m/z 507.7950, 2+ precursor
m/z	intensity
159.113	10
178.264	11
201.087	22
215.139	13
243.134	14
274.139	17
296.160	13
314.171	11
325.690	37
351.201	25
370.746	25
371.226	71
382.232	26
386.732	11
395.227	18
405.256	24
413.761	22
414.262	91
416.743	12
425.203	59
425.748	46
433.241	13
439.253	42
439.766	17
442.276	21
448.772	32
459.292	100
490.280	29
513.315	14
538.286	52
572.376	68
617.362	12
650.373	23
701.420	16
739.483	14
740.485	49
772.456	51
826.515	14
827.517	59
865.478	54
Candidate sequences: no reliable match
Neutral mass: 1013.575 Da

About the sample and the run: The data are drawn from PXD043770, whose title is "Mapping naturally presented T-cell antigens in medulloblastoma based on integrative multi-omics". Species of origin: Homo sapiens. Sample conditions: material: brain tumor tissue; clinical group: medulloblastoma; extract: HLA class I immunoprecipitation (W6/32). Undigested sample; no protease applied. Instrument: Orbitrap Fusion Lumos (fragmentation by CID).